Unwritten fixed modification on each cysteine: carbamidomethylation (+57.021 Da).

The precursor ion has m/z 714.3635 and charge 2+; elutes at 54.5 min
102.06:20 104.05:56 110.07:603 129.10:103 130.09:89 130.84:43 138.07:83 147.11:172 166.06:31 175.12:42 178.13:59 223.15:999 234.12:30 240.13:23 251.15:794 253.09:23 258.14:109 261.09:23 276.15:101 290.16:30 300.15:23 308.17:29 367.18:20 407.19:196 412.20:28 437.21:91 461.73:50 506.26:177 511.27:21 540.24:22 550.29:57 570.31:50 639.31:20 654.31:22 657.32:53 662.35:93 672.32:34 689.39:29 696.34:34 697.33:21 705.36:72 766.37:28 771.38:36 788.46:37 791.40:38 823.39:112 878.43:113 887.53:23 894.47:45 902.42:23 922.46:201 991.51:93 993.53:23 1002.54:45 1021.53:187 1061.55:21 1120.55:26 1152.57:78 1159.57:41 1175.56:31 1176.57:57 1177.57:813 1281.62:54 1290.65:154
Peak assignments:
immonium E	102.06
immonium M	104.05
immonium H	110.07
y1-18	129.10
y1-17	130.09
y1	147.11
a2	223.15
b2	251.15
y2-18	258.14
internal-ME	261.09
y2	276.15
b3-18	290.16
internal-IGE	300.15
b3	308.17
y3	407.19
b8^2	412.20
b4	437.21
b9^2	461.73
y4	506.26
b10^2	511.27
b5	550.29
y6	662.35
parent-18^2	705.36
b7	766.37
y7	791.40
b8	823.39
y8	878.43
a9	894.47
b9	922.46
y9	991.51
a10	993.53
b10	1021.53
y10	1120.55
b11	1152.57
y11-18	1159.57
y11	1177.57
b12	1281.62
y12	1290.65
Proposed peptide: HIGELSEGVVMEK
Estimated confidence: 0.99
Modified residues: none
Elemental formula: C61H102N16O21S
Theoretical neutral mass: 1426.7126 Da
Bonds covered: 12 of 12

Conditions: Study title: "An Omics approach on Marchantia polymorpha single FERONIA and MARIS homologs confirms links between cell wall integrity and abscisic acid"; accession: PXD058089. The sample is from Marchantia polymorpha. Protease used: trypsin. Mass spectrometer Q Exactive Plus, fragmentation HCD.